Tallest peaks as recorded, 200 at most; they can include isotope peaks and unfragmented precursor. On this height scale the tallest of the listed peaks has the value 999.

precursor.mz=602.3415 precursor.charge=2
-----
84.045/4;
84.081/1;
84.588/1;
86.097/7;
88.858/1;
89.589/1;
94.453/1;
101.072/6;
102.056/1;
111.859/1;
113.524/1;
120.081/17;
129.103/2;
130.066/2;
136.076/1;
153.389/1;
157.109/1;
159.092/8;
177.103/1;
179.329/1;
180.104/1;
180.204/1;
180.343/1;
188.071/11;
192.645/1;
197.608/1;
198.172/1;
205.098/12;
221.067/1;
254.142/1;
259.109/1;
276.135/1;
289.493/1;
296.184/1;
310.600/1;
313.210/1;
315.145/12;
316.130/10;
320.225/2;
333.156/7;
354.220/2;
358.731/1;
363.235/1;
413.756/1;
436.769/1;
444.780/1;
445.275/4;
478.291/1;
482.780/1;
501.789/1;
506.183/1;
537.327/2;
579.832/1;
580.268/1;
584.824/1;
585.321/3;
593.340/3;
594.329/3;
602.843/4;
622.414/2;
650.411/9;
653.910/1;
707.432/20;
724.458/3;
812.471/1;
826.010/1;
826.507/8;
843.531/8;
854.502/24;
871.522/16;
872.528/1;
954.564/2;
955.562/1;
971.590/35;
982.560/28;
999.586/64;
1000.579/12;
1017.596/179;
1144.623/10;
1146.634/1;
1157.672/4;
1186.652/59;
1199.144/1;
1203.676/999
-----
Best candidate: RRALGIGFQW
Match confidence: tentative
Labelled peaks: 1203.676 = prec; 999.586 = b9; 971.590 = a9; 982.560 = b9-17; 854.502 = b8-17; 707.432 = b7-17; 120.081 = imm(F); 871.522 = b8; 315.145 = y2-18; 205.098 = y1; 316.130 = y2-17; 650.411 = b6-17; 159.092 = imm(W); 843.531 = a8; 86.097 = imm(L/I); 333.156 = y2; 101.072 = imm(Q); 84.045 = imm(Q-17); 593.340 = prec-18^2+; 724.458 = b7; 537.327 = b5-17; 354.220 = b7-17^2+; 313.210 = b2; 296.184 = b2-17; 872.528 = b8 13C

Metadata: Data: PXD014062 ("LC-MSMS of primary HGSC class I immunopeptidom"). Taxonomy: Homo sapiens. Experimental condition: material: ovarian tumor tissue; clinical group: high-grade serous ovarian carcinoma; extract: MHC class I immunoprecipitated peptides (W6/32). No protease digestion was performed before the peptides were measured. Tandem mass spectra were obtained on Q Exactive HF.